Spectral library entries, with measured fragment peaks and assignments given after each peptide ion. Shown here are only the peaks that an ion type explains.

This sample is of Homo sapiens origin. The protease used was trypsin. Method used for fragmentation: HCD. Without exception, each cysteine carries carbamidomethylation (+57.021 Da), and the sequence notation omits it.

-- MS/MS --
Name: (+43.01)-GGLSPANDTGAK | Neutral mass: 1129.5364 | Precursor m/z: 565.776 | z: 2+
129.102  111 <y1-H2O>
143.118  128 <internal GL-CO>
147.113  151 <y1>
158.056  118 <b2>
171.113  114 <internal GL>
185.092  105 <internal SP>
201.124  101 <y2-NH3>
243.145  425 <a3>
256.129  89 <internal SPA>
258.145  84 <y3-NH3>
271.140  565 <b3>
340.162  101 <b4-H2O>
358.172  260 <b4>
376.220  124 <y4>
387.193  467 <y8^2>
430.710  199 <y9^2>
676.327  91 <y7>
773.379  999 <y8>
860.411  544 <y9>
Confidence: 0.99

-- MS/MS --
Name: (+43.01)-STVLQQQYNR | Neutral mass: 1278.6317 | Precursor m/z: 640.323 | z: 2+
173.129  112 <internal TV-CO>
175.119  254 <y1>
201.123  176 <internal TV>
214.082  632 <b2-H2O>
232.093  277 <b2>
242.150  140 <internal LQ>
289.162  237 <y2>
303.166  187 <a3>
313.151  578 <b3-H2O>
331.161  923 <b3>
444.246  171 <b4>
452.226  259 <y3>
475.247  105 <y7^2>
580.284  276 <y4>
708.343  607 <y5>
819.375  185 <y6-NH3>
836.402  907 <y6>
932.461  138 <y7-NH3>
949.486  999 <y7>
1048.555  109 <y8>
Confidence: 0.99

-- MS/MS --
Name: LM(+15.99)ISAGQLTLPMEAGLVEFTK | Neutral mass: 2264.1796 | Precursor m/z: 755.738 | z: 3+
171.112  142 <internal GL>
197.129  358 <b2-CH4SO>
201.124  151 <internal IS>
215.139  144 <internal LT>
248.160  155 <y2>
261.126  372 <b2>
358.142  353 <internal PME>
395.228  194 <y3>
429.182  145 <internal PMEA>
514.266  172 <b5-H2O>
524.271  192 <y4>
589.310  123 <b6>
623.336  206 <y5>
653.360  133 <b7-CH4SO>
700.343  113 <b7-NH3>
717.363  380 <b7>
793.445  369 <y7>
864.484  314 <y8>
913.480  299 <b9-H2O>
931.486  132 <b9>
993.527  310 <y9>
1124.556  195 <y10>
1221.620  999 <y11>
Confidence: 0.99

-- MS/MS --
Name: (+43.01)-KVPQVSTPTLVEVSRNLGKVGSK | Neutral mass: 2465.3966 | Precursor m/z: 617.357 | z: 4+
127.086  279 <b2-H2O^2>
129.102  208 <y1-H2O>
144.113  206 <a1>
147.113  133 <y1>
181.098  142 <internal TP-H2O>
199.108  163 <internal TP>
226.118  999 <internal PQ>
243.181  498 <a2>
271.176  398 <b2>
291.166  355 <y3>
325.187  594 <internal VPQ>
390.234  325 <y4>
412.218  161 <internal PQVS>
496.287  232 <b4>
572.843  171 <y11^2>
595.357  187 <b5>
637.365  450 <y12^2>
686.898  508 <y13^2>
743.443  284 <y14^2>
793.961  245 <y15^2>
794.464  290 <y15^2 iso1>
842.490  544 <y16^2>
936.524  118 <y18^2>
Confidence: 0.98

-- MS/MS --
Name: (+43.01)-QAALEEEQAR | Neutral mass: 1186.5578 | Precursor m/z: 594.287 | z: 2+
101.071  237 <immonium Q>
102.055  189 <immonium E>
144.077  319 <a1>
172.072  916 <b1>
175.119  150 <y1>
226.082  275 <b2-NH3>
243.109  999 <b2>
297.119  389 <b3-NH3>
314.146  645 <b3>
503.258  135 <y4>
632.300  423 <y5>
761.343  845 <y6>
874.427  698 <y7>
945.467  512 <y8>
1016.503  779 <y9>
Confidence: 0.99

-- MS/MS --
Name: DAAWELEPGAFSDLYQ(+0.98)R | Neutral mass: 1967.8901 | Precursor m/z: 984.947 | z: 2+
159.079  18 <a2>
159.091  159 <immonium W>
187.071  59 <b2>
258.104  24 <b3>
316.126  91 <internal WE>
416.188  18 <a4>
444.182  70 <b4>
558.249  20 <internal WELE>
573.227  121 <b5>
580.310  60 <y4>
686.310  97 <b6>
782.362  24 <y6>
797.334  19 <b7-H2O>
815.348  82 <b7>
929.444  63 <y7>
1000.454  25 <y8>
1154.542  999 <y10>
1265.560  29 <y11-H2O>
1283.595  157 <y11>
1396.688  144 <y12>
1525.726  68 <y13>
Confidence: 0.99